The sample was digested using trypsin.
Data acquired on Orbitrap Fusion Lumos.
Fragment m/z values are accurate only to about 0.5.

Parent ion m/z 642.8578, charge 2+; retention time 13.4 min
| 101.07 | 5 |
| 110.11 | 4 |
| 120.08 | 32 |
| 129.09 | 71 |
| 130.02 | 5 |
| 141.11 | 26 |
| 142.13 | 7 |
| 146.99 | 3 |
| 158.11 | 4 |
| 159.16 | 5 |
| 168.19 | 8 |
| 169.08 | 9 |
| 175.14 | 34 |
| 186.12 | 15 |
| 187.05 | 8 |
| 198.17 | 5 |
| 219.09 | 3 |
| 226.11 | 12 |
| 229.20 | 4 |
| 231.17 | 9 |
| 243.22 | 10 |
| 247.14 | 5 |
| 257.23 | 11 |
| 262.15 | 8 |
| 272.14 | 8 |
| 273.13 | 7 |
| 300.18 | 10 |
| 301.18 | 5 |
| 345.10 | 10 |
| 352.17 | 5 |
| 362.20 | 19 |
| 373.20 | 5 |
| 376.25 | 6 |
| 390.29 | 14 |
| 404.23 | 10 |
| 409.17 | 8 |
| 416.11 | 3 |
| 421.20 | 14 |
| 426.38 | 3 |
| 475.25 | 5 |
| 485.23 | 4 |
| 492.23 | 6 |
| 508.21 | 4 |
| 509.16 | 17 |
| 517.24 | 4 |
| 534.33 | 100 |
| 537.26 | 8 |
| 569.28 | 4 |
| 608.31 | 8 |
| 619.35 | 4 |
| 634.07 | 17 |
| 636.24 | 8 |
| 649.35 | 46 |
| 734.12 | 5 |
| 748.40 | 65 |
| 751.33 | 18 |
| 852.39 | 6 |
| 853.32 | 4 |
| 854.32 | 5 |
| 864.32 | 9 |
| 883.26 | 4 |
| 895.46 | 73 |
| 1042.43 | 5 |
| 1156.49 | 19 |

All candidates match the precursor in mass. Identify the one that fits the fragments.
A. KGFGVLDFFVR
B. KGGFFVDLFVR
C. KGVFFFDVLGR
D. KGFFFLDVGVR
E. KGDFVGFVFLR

(B)

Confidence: firm
Identified fragments: {"y4": 534.33, "y7": 895.46, "y6": 748.40, "y5": 649.35, "y1": 175.14, "imm. F": 120.08, "a4": 362.20, "y10": 1156.49, "b7": 751.33, "parent-H2O²⁺": 634.07, "b2": 186.12, "y3": 421.20, "b4": 390.29, "b3-NH3": 226.11, "y2-NH3": 257.23, "b3": 243.22, "y3-NH3": 404.23, "b8": 864.32, "b2-NH3": 169.08, "b5": 537.26, "b6": 636.24, "b2-H2O": 168.19, "a6": 608.31, "b4-NH3": 373.20, "y8": 1042.43, "a1": 101.07, "b6-NH3": 619.35, "y4-NH3": 517.24}